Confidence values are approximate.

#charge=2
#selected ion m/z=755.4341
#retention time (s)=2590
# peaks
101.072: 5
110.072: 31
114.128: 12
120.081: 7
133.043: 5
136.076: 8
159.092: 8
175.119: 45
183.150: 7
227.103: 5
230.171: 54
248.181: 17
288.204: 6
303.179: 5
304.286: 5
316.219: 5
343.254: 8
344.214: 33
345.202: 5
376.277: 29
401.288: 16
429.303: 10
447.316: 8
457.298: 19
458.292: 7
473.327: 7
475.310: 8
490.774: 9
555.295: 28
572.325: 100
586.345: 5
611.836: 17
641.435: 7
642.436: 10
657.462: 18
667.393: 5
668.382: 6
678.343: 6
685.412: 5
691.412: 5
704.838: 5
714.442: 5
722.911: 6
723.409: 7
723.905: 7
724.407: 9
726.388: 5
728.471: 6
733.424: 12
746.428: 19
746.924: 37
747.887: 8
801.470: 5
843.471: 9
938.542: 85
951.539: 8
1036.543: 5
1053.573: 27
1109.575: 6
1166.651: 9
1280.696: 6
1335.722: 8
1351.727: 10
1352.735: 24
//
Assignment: [TMT6plex]-NLN[Deamidated]GTLHELLR [very strong, 99%]
Calculated mass: 1508.8514 Da; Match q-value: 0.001; Precursor neutral mass: 1508.854 Da; Residues whose order the peaks leave open: G4-L6
Assignments:
y1 175.119
y2 288.204
y3 401.288
y5 667.393
y8 938.542
y9 1053.573
y10 1166.651
b1 344.214
b2 457.298
b3 572.325
b6 843.471
b7++ 490.774
b8 1109.575
b8++ 555.295
b9++ 611.836
b10++ 668.382
y9-NH3 1036.543
a1 316.219
a2 429.303
prec-H2O++ 746.428
prec-NH3++ 746.924
Imm-H 110.072
intact tag 230.171

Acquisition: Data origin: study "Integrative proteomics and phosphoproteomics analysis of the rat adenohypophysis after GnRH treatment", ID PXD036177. Organism: Rattus norvegicus. The sample: material: adenohypophysis; multiplexed conditions: negative control and GnRH (gonadorelin) treated. Digestion: trypsin. Note that the data were acquired on Q Exactive HF with HCD fragmentation.